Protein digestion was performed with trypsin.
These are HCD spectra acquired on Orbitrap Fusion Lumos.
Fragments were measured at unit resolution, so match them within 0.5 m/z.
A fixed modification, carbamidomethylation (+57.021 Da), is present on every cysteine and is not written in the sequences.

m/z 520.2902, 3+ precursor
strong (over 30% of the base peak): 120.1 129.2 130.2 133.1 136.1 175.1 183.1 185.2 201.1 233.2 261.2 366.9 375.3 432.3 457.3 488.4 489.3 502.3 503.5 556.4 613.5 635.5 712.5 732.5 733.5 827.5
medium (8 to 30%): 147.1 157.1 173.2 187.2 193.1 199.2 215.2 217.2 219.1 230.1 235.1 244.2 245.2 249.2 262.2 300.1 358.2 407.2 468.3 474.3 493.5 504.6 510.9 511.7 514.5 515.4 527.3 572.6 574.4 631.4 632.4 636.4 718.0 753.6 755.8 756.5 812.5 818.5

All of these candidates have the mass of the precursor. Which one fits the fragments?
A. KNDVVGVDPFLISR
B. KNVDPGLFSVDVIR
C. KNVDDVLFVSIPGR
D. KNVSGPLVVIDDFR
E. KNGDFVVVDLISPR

Candidate A.

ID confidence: 99%
Peak identities: 120.1 imm(F) | 175.1 y1 | 215.2 a2 | 244.2 y2-H2O | 262.2 y2 | 358.2 b3 | 366.9 y6(2+) | 375.3 y3 | 457.3 b4 | 488.4 y4 | 489.3 y4+i | 502.3 y9(2+) | 514.5 precursor-H2O(3+) | 556.4 b5 | 613.5 b6 | 635.5 y5 | 636.4 y5+i | 712.5 b7 | 732.5 y6 | 733.5 y6+i | 827.5 b8